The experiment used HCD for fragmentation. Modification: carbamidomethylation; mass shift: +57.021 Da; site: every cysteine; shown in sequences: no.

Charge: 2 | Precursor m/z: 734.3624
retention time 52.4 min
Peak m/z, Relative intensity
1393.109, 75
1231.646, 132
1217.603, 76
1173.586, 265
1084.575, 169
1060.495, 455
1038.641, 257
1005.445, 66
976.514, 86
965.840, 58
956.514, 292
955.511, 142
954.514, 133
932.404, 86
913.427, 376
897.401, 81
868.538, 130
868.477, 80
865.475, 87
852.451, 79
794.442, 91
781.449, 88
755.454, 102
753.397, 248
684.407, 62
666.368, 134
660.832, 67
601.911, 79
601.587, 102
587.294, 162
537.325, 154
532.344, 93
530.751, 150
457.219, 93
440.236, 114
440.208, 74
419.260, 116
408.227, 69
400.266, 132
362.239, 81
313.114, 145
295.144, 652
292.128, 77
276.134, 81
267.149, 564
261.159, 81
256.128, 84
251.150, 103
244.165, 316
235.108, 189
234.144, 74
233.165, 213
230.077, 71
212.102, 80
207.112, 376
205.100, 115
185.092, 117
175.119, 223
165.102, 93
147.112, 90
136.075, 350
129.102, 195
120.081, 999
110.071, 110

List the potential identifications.
FFLFCSEHRPK
Certainty: near certain, 99%
Could also be: none in contention

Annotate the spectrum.
imm. H 110.071, imm. F 120.081, y1-H2O 129.102, y1 147.112, internal FL-CO 233.165, y2 244.165, internal FL 261.159, a2 267.149, b2 295.144, y3 400.266, b3 408.227, y7²⁺ 457.219, y8²⁺ 530.751, y4 537.325, y9²⁺ 587.294, y10²⁺ 660.832, y5 666.368, y6 753.397, y7 913.427, y8 1060.495, y9 1173.586

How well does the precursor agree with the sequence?
Theoretical m/z 734.3637; mass error -1.8 ppm.

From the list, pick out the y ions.
y1, y2, y3, y4, y5, y6, y7, y8, y9 and y10.

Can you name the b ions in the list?
b2 and b3.

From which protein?
High mobility group protein B2 (HMGB2, P26583), residues 102 to 112.